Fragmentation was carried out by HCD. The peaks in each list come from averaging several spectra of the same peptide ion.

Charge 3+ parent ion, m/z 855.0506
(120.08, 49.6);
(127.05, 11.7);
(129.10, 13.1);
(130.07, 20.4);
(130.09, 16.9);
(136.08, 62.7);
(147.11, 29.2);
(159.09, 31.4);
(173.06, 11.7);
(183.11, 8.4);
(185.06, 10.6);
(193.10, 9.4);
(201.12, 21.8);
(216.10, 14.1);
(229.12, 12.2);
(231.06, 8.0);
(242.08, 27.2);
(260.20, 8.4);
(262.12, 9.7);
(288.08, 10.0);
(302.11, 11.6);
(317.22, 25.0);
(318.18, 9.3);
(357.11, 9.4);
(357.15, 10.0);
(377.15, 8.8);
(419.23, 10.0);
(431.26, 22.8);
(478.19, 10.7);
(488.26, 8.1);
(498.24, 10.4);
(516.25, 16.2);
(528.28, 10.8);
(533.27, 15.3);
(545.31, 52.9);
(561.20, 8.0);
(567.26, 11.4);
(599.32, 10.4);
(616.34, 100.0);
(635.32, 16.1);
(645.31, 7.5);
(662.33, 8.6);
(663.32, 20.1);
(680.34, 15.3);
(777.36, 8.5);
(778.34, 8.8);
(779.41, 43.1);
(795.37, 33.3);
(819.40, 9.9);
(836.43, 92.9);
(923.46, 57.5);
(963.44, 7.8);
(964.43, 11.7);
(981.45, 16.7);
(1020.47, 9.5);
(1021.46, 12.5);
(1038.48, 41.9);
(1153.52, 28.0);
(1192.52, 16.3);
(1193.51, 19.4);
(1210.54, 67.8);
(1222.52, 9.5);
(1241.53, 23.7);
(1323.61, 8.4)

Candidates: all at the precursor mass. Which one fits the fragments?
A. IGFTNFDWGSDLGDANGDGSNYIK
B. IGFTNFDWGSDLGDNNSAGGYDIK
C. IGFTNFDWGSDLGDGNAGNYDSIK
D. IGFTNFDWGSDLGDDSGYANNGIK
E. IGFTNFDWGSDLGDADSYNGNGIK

D: IGFTNFDWGSDLGDDSGYANNGIK. b and y ions with a match: 13 for A, 13 for B, 13 for C, 19 for D and 15 for E.

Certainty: 99%
Peak labels: imm. F 120.08, y1-H2O+ 129.10, y1-NH3+ 130.09, imm. Y 136.08, y1+ 147.11, imm. W 159.09, int(GD) 173.06, int(DL-CO) 201.12, int(TN) 216.10, int(DL) 229.12, int(DD) 231.06, y2+ 260.20, int(NF) 262.12, int(GDD) 288.08, int(DW) 302.11, y3+ 317.22, b3+ 318.18, int(ANNG) 357.15, int(NFD) 377.15, b4+ 419.23, y4+ 431.26, int(TNFD) 478.19, b5-NH3+ 516.25, y5-NH3+ 528.28, b5+ 533.27, y5+ 545.31, y6-NH3+ 599.32, y6+ 616.34, b6-NH3+ 663.32, b6+ 680.34, b7-H2O+ 777.36, b7-NH3+ 778.34, y7+ 779.41, b7+ 795.37, y8-NH3+ 819.40, y8+ 836.43, y9+ 923.46, b8-H2O+ 963.44, b8-NH3+ 964.43, b8+ 981.45, b9-H2O+ 1020.47, b9-NH3+ 1021.46, b9+ 1038.48, y11+ 1153.52, y12-H2O+ 1192.52, y12-NH3+ 1193.51, y12+ 1210.54, b11-H2O+ 1222.52, y13+ 1323.61